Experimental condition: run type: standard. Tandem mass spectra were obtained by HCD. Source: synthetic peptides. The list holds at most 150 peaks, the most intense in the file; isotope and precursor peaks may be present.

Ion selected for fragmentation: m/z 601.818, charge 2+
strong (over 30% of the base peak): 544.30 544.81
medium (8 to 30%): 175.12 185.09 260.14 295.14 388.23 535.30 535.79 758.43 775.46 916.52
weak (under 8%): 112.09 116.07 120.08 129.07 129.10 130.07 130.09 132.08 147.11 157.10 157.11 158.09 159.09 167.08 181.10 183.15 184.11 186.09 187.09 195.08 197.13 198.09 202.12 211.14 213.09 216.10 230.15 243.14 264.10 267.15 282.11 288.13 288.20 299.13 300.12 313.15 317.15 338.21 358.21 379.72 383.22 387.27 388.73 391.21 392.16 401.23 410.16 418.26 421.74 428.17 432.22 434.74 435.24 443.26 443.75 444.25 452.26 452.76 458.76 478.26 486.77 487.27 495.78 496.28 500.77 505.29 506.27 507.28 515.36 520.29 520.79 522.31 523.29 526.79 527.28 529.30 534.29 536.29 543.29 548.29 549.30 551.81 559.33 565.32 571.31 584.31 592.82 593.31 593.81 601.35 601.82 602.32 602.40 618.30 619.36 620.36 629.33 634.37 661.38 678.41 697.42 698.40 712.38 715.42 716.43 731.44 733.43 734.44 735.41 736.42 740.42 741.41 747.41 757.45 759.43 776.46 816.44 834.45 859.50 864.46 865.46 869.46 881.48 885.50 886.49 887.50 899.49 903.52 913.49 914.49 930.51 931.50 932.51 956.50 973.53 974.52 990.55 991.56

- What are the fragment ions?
  112.09 R-17 immonium, 120.08 F immonium, 157.11 y1-18, 158.09 y1-17, 175.12 y1, 183.15 int(PI-28), 185.09 a2, 195.08 b2-18, 198.09 int(SQ-18), 211.14 int(PI), 213.09 b2, 216.10 int(SQ), 282.11 b3-18, 295.14 int(PSQ-18), 300.12 b3, 313.15 int(PSQ), 358.21 int(PIF), 379.72 y6-17^2, 388.23 y6^2, 388.73 y6^2 iso1, 391.21 int(FSR), 401.23 y3-17, 428.17 b4, 443.26 y7-18^2, 443.75 y7-17^2, 444.25 y7-17^2 iso1, 452.26 y7^2, 452.76 y7^2 iso1, 486.77 y8-18^2, 487.27 y8-18^2 iso1, 495.78 y8^2, 496.28 y8^2 iso1, 523.29 int(PSQPI), 535.30 y9-18^2, 535.79 y9-17^2, 536.29 y9-17^2 iso1, 544.30 y9^2, 544.81 y9^2 iso1, 548.29 y4-17, 549.30 y4-17 iso1, 565.32 y4, 592.82 p-18^2, 593.31 p-17^2, 593.81 p-17^2 iso1, 601.35 int(PIFSR), 601.82 p^2, 602.32 p^2 iso1, 661.38 y5-17, 678.41 y5, 757.45 y6-18, 758.43 y6-17, 759.43 y6-17 iso1, 775.46 y6, 776.46 y6 iso1, 886.49 y7-17, 887.50 y7-17 iso1, 903.52 y7, 973.53 y8-17, 974.52 y8-17 iso1, 990.55 y8, 991.56 y8 iso1

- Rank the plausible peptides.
  DPSQPIFSRR 0.99

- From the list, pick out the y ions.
  y1, y4, y5, y6, y7, y8 and y9.

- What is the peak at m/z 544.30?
  m/z 544.30 is labelled y9^2, which refers to the last 9 residues (PSQPIFSRR), charge 2+.

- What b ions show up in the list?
  b2, b3 and b4.